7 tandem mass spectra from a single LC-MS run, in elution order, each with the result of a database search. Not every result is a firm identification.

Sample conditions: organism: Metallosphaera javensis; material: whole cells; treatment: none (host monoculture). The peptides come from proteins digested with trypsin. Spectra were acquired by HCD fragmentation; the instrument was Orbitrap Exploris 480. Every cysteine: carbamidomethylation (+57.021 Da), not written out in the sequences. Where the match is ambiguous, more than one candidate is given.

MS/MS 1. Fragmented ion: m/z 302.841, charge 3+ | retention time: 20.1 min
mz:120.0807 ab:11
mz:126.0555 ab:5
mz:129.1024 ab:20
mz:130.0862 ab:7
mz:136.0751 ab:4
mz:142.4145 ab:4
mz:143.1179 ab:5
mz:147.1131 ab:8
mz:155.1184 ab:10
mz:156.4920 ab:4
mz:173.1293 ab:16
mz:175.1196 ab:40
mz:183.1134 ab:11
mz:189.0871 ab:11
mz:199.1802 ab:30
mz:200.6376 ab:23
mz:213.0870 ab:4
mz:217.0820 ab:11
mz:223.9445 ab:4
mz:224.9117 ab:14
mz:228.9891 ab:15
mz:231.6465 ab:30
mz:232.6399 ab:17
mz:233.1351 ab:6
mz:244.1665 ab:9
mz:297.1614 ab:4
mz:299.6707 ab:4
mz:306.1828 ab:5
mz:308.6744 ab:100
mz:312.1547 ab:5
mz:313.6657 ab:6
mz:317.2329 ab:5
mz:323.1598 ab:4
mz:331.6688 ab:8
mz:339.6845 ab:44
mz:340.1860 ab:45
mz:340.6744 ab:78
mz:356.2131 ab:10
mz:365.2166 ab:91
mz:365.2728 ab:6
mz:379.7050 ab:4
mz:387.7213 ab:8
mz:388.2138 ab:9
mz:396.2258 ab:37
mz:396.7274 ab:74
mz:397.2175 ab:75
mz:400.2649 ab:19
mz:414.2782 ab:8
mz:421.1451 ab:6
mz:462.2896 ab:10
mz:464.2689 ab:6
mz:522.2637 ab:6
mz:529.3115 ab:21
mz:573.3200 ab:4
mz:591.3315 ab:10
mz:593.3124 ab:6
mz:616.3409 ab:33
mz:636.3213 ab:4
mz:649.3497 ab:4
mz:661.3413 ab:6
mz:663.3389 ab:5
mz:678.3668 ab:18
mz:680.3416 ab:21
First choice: ILSEM(ox)K(me)R
Confidence in the match: strong, 90%
Explained intensity: 47%
Interpreted peaks: 175.1196 (y1) | 199.1802 (a2) | 200.6376 (y3-CH4SO^2) | 232.6399 (y3^2) | 297.1614 (y4^2) | 308.6744 (y5-CH4SO^2) | 317.2329 (y2) | 331.6688 (y5-H2O^2) | 340.6744 (y5^2) | 365.2166 (y6-CH4SO^2) | 388.2138 (y6-H2O^2) | 397.2175 (y6^2) | 464.2689 (y3) | 529.3115 (y4-CH4SO) | 593.3124 (y4) | 680.3416 (y5)

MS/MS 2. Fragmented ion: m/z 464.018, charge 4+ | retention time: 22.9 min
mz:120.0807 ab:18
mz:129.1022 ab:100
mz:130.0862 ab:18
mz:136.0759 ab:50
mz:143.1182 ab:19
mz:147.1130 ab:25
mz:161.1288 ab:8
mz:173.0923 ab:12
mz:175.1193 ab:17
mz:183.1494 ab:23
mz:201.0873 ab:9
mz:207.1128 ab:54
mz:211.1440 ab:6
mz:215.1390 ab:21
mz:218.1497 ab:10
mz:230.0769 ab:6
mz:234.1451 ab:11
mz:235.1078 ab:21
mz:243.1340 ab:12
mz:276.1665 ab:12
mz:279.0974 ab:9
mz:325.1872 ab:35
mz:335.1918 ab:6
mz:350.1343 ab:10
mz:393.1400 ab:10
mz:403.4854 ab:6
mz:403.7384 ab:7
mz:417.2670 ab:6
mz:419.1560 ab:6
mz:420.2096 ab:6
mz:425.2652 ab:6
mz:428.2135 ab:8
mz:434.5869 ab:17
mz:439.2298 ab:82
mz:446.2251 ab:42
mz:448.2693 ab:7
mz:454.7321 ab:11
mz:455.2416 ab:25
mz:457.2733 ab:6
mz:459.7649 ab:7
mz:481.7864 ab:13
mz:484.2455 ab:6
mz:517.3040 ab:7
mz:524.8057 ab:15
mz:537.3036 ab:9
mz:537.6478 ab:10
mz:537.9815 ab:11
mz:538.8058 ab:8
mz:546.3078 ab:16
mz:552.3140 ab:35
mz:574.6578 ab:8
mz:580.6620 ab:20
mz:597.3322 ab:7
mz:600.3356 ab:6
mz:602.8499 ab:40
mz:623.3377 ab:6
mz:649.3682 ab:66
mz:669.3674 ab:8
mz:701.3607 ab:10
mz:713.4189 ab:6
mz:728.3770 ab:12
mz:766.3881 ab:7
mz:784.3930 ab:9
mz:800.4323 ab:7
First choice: LEEK(me)GKITYKPLYTR
Confidence in the match: very weak, 35%
Runners-up: LEEKGK(me)ITYKPLYTR (very weak, 35%); LEE(me)KGKITYKPLYTR (very weak, 10%)
Interpreted peaks (best match): 136.0759 (immonium Y) | 175.1193 (y1) | 183.1494 (int(PL-CO)) | 211.1440 (int(PL)) | 215.1390 (a2) | 243.1340 (b2) | 276.1665 (y2) | 325.1872 (y5^2) | 403.4854 (y13^4) | 403.7384 (y13^4 isotope) | 434.5869 (b11^3) | 439.2298 (y3) | 448.2693 (b8-H2O^2) | 457.2733 (b8^2) | 459.7649 (p-NH3^4) | 537.6478 (y13^3) | 537.9815 (y13^3 isotope) | 538.8058 (b9^2) | 552.3140 (y4) | 580.6620 (y14^3) | 602.8499 (b10^2) | 649.3682 (y5)

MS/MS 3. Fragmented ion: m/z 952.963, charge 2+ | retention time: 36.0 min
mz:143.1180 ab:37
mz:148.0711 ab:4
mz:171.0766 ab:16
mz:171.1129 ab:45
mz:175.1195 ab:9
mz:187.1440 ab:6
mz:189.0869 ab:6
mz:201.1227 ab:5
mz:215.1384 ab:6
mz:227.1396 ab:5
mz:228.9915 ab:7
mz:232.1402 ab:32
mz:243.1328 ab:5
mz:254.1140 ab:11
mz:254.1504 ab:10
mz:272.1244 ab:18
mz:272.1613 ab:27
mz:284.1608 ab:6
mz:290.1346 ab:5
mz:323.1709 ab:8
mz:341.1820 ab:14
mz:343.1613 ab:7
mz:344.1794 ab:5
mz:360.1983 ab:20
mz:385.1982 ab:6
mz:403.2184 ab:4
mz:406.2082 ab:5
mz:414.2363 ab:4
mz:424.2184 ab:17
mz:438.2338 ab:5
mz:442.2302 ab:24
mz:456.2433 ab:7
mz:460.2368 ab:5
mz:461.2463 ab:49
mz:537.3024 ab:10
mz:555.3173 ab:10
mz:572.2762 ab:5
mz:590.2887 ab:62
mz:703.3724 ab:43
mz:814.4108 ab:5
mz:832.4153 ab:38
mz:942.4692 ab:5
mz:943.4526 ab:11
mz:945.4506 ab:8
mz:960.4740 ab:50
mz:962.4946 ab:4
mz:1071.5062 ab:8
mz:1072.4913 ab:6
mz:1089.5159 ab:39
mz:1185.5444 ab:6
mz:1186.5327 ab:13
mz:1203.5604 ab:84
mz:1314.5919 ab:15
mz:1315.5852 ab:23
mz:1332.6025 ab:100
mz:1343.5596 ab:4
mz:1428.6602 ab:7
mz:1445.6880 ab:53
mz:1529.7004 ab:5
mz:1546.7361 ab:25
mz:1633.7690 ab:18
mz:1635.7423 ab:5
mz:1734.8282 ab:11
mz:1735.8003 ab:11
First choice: no confident match

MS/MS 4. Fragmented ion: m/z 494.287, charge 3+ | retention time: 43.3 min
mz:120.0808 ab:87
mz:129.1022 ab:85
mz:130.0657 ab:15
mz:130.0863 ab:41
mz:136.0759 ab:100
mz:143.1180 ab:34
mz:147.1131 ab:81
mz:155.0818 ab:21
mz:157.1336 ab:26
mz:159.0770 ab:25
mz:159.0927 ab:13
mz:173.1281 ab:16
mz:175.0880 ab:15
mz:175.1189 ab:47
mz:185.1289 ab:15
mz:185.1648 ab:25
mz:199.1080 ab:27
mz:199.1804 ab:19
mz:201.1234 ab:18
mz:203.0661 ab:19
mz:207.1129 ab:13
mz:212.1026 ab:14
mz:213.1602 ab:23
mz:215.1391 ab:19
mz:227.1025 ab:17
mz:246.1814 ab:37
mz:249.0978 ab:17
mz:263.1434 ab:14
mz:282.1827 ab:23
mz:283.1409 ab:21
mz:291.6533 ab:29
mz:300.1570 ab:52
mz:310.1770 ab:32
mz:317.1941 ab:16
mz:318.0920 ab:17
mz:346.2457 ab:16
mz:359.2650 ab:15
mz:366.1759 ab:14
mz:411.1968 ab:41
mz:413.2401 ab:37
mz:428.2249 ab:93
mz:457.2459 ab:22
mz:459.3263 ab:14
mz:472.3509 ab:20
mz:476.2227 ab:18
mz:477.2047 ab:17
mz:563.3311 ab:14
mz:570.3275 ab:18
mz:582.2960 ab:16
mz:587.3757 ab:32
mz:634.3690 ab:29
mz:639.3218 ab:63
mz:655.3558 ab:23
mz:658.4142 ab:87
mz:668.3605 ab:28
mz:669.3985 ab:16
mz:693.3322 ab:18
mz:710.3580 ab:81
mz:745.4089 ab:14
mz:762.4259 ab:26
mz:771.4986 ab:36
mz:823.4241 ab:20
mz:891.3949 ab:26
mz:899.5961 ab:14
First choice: KGGGQPGGALADLIVK
Confidence in the match: very strong, 99%
Explained intensity: 47%
Interpreted peaks: 129.1022 (y1-H2O) | 130.0863 (y1-NH3) | 147.1131 (y1) | 212.1026 (int(PGG)) | 246.1814 (y2) | 263.1434 (b6^2) | 283.1409 (b4-NH3) | 291.6533 (b7^2) | 300.1570 (int(LAD)) | 359.2650 (y3) | 411.1968 (b5-NH3) | 413.2401 (int(LADL)) | 428.2249 (b5) | 472.3509 (y4) | 582.2960 (b7) | 587.3757 (y5) | 639.3218 (b8) | 658.4142 (y6) | 693.3322 (b9-NH3) | 710.3580 (b9) | 771.4986 (y7)

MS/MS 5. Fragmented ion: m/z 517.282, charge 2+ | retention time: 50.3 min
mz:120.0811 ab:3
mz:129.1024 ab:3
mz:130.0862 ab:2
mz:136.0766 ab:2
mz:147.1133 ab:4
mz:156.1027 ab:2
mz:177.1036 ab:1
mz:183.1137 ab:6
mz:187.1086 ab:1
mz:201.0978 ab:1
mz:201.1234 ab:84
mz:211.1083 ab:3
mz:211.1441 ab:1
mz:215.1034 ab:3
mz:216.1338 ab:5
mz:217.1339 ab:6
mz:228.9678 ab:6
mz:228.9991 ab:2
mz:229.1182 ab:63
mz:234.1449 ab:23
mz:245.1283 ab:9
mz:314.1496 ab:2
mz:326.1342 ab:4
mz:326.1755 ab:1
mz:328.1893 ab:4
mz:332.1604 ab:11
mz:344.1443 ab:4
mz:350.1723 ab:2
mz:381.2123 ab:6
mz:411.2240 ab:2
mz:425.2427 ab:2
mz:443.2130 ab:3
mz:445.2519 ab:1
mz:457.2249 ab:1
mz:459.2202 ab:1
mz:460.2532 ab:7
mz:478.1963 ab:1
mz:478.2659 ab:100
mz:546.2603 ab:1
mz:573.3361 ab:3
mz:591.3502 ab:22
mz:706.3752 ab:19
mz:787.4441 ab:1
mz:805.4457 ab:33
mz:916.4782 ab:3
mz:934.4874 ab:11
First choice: no confident match

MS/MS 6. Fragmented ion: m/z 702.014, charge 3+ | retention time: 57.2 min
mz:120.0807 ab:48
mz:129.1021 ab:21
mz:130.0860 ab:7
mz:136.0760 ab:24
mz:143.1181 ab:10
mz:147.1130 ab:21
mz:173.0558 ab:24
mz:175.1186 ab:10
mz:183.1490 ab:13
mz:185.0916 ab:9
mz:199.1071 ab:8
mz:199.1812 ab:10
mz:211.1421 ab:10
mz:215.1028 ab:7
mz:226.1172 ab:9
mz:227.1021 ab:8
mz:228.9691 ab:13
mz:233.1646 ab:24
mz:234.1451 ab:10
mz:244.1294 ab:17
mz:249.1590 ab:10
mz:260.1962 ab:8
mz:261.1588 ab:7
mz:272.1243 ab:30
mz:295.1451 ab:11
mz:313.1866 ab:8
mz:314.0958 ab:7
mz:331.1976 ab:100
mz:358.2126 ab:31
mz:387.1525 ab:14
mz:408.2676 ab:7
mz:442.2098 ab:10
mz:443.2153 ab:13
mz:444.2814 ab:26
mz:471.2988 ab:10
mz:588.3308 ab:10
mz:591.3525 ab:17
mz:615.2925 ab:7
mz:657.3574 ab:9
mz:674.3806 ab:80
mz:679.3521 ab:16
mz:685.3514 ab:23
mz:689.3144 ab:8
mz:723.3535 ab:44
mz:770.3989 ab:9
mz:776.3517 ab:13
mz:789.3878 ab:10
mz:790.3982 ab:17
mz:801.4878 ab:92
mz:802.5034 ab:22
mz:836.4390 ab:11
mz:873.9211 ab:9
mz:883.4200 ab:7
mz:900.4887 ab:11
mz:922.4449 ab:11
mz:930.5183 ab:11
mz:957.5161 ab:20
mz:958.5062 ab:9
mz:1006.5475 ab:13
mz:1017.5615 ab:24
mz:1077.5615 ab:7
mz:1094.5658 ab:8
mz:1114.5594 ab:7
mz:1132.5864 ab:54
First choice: FLPEDFNFHGPANISSGVR
Confidence in the match: moderate, 65%
Interpreted peaks: 120.0807 (immonium F) | 175.1186 (y1) | 233.1646 (a2) | 261.1588 (b2) | 358.2126 (b3) | 615.2925 (y17^3) | 873.9211 (y16^2) | 900.4887 (y9) | 922.4449 (y17^2) | 957.5161 (y10) | 1077.5615 (y11-NH3) | 1094.5658 (y11)

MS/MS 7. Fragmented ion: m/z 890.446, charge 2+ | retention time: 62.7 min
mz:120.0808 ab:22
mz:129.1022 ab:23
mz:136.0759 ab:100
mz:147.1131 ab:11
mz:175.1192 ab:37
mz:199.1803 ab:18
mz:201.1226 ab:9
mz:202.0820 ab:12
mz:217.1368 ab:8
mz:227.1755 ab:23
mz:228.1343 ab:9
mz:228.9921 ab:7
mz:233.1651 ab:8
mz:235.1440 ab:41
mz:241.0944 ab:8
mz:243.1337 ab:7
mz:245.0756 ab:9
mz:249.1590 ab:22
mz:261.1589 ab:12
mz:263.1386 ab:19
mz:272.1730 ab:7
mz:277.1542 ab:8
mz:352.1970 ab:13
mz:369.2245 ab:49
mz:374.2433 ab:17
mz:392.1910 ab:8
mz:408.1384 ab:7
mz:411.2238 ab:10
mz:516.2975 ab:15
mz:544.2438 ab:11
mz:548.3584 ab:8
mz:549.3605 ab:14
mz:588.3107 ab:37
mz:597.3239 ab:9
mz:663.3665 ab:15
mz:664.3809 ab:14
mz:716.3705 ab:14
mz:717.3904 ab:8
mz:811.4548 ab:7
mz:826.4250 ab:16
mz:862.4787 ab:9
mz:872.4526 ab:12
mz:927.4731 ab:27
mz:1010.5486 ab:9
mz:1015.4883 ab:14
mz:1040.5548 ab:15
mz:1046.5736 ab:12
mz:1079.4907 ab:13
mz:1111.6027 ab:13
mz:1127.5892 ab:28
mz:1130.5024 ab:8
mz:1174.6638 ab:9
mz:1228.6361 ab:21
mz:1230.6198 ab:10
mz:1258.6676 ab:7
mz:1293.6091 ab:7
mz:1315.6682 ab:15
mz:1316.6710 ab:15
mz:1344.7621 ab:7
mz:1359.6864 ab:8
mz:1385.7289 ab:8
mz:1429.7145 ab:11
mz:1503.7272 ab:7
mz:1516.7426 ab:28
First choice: MLEIDGSFGEGGGQILR as its M+1 isotope
Confidence in the match: very weak, 20%
Runners-up: MIEIDGSFGEGGGQILR as its M+1 isotope (very weak, 20%)
Interpreted peaks (best match): 120.0808 (immonium F) | 175.1192 (y1) | 217.1368 (a2) | 811.4548 (y8-H2O) | 1079.4907 (b10) | 1516.7426 (y15-H2O)